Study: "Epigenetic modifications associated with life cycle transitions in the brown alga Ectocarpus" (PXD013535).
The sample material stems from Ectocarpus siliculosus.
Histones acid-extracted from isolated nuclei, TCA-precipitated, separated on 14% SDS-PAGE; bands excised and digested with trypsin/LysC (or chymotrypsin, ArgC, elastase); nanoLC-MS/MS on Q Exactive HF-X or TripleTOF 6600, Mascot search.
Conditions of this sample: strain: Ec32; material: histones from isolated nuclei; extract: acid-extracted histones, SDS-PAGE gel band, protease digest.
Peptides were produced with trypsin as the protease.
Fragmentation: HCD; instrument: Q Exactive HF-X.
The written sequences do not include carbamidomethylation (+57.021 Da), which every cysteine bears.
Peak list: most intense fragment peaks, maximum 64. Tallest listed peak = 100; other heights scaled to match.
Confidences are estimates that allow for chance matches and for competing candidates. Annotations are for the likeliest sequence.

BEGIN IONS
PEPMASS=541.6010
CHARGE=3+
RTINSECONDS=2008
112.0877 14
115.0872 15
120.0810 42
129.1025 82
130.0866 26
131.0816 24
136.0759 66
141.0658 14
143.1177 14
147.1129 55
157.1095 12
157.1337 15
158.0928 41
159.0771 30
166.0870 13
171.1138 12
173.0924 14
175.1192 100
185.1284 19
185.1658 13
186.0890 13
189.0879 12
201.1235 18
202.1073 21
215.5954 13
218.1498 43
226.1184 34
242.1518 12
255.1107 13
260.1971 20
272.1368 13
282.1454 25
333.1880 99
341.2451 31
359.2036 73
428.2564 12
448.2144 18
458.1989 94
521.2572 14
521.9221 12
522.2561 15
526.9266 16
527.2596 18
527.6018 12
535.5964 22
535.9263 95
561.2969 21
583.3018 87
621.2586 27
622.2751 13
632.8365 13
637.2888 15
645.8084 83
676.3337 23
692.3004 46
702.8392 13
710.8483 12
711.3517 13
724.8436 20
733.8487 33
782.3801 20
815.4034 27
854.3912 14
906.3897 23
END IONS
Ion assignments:
175.1192: y1
333.1880: y3
448.2144: y4
561.2969: y5
359.2036: y6^2
583.3018: y10^2
676.3337: y12^2
733.8487: y13^2
272.1368: b2
458.1989: b4
621.2586: b5
692.3004: b6
906.3897: b8
645.8084: b11^2
724.8436: b13^2
157.1095: y1-H2O
158.0928: y1-NH3
815.4034: y7-NH3
255.1107: b2-NH3
637.2888: b11-NH3^2
535.5964: prec-H2O^3
535.9263: prec-NH3^3
131.0816: GT-CO internal
141.0658: GT-H2O internal
143.1177: AV-CO internal
159.0771: GT internal
171.1138: AV internal
112.0877: immonium R-NH3
136.0759: immonium Y
Call: RDADYAVDRLDGTR, 99%
Precursor mass error: +0.2 ppm
Share of listed intensity explained: 61%
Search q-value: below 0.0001